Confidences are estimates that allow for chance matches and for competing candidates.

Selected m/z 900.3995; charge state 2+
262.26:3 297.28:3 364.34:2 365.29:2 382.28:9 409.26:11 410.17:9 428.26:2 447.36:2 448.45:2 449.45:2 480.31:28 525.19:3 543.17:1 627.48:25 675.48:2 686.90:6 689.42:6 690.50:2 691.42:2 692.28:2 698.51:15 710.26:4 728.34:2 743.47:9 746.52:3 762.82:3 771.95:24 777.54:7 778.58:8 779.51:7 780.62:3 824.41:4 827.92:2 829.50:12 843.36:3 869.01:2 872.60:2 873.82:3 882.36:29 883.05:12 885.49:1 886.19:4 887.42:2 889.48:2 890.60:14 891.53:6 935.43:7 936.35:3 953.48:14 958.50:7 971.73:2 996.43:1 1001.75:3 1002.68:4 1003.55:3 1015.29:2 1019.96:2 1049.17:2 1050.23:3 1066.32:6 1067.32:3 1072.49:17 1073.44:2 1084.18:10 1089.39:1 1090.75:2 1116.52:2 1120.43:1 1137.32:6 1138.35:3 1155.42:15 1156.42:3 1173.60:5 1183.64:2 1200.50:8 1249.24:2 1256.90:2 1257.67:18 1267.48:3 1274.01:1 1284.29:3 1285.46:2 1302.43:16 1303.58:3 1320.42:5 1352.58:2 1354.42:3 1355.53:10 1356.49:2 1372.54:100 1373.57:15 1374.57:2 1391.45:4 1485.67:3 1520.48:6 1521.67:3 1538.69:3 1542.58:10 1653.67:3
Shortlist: {"EQGIN[+0.9840]GQNEMAFAFDK": 0.99}
Bond coverage: 14 of 15
Precursor neutral mass: 1798.784 Da
Residues whose order the peaks leave open: E1-Q2
Peaks accounted for:
- 262.26: y2+
- 297.28: b3-H2O+
- 409.26: y3+
- 480.31: y4+
- 525.19: b5-H2O+
- 627.48: y5+
- 686.90: y12++
- 698.51: y6+
- 710.26: b7-H2O+
- 743.47: y13++
- 771.95: y14++
- 824.41: b8-H2O+
- 829.50: y7+
- 953.48: b9-H2O+
- 958.50: y8+
- 1072.49: y9+
- 1073.44: y9+ 13C
- 1155.42: b11-H2O+
- 1173.60: b11+
- 1200.50: y10+
- 1257.67: y11+
- 1302.43: b12-H2O+
- 1320.42: b12+
- 1355.53: y12-NH3+
- 1356.49: y12-NH3+ 13C
- 1372.54: y12+
- 1391.45: b13+
- 1485.67: y13+
- 1538.69: b14+
- 1542.58: y14+
- 1653.67: b15+

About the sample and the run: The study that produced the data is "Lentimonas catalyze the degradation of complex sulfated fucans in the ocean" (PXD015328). The study examines how the marine verrucomicrobium Lentimonas sp. CC4 degrades complex sulfated fucans from brown algae using a large plasmid carrying many glycoside hydrolases and sulfatases. Proteomes were compared across cultures grown in minimal medium on different carbon sources (iota-carrageenan, galactose, fucose, and sulfated fucans from two algae), in triplicate. Conditions of this sample: organism: Lentimonas sp; material: cells; extract: soluble proteins, in-gel tryptic digest. enzyme=trypsin. Instrument = LTQ Orbitrap; fragmentation = CID. Fragment tolerance: 0.5 m/z.